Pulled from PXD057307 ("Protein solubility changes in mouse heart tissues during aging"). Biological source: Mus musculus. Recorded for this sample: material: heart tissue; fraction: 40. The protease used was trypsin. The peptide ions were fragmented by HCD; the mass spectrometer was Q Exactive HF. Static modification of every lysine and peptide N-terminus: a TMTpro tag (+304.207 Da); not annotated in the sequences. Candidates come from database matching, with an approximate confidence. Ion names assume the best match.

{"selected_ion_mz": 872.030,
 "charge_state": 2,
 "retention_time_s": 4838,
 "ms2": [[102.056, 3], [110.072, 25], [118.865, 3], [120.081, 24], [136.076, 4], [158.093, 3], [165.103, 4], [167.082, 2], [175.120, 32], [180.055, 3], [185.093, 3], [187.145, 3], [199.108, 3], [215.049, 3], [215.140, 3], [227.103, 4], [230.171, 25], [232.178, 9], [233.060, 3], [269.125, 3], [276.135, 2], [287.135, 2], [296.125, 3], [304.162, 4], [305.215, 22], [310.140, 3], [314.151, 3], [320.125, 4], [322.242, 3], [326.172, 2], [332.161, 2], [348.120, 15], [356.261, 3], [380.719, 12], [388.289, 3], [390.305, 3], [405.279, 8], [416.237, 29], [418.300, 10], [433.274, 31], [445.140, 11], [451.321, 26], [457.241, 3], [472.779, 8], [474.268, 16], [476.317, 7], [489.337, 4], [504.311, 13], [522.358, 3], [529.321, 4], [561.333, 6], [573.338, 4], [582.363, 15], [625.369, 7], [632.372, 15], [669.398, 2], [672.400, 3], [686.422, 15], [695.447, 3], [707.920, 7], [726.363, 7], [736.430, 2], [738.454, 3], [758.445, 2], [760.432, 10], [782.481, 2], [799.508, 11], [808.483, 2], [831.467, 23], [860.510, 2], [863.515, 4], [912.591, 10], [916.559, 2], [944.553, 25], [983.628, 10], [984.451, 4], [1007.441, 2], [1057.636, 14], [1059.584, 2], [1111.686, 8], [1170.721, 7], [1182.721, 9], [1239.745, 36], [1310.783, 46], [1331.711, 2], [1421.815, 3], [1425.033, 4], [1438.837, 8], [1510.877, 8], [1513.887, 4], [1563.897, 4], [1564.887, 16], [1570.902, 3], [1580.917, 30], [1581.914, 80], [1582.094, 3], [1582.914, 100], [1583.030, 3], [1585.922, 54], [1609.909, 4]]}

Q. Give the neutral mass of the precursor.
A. From (m/z − 1.00728) × 2 we get 1742.045 Da.

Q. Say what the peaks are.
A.
175.120: y1
304.162: y2
474.268: y4
573.338: y5
686.422: y6
799.508: y7
912.591: y8
983.628: y9
1111.686: y10
1182.721: y11
1239.745: y12
1310.783: y13
433.274: b1
504.311: b2
561.333: b3
632.372: b4
760.432: b5
831.467: b6
944.553: b7
1057.636: b8
1170.721: b9
158.093: y1-NH3
287.135: y2-NH3
457.241: y4-NH3
669.398: y6-NH3
782.481: y7-NH3
405.279: a1
476.317: a2
916.559: a7
863.515: parent-NH3 2+
102.056: immonium E
305.215: cleaved tag

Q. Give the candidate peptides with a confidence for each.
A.
1) QAGAQALILVGLER (99%)

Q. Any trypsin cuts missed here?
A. None.

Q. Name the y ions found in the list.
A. y1, y2, y4, y5, y6, y7, y8, y9, y10, y11, y12 and y13.

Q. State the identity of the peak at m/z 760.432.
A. m/z: 760.432 | Ion: b5 | Description: the first 5 residues (QAGAQ), charge 1+